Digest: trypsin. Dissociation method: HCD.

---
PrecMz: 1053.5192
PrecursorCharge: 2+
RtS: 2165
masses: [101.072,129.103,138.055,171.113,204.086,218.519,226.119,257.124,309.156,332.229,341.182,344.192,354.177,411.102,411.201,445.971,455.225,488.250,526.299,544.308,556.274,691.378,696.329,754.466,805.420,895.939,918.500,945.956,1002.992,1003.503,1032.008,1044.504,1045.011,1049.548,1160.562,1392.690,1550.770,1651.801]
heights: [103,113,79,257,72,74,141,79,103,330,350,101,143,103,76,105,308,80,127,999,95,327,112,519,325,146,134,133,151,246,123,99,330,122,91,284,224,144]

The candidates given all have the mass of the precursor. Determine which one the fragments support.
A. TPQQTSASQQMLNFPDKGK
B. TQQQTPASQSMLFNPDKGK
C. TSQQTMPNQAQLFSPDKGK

Choice A (TPQQTSASQQMLNFPDKGK). Matched b and y ions: 12 for A, 6 for B and 3 for C.

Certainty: firm
Fragment matches:
y5 544.308
internal PDK 341.182
y3 332.229
parent-NH3^2+ 1045.011
y6 691.378
y7 805.420
b4 455.225
y12 1392.690
a2 171.113
y14 1550.770
y18^2+ 1002.992
y15 1651.801
internal PQQ 354.177
internal PQ 226.119
y8 918.500
y17-NH3^2+ 945.956
y5-H2O 526.299
y9 1049.548
y1-H2O 129.103
b7-H2O 696.329
b3-H2O 309.156
Imm-Q 101.072
parent-H2O^2+ 1044.504
b5 556.274
y10-NH3 1160.562
internal FPDK 488.250
internal QQ 257.124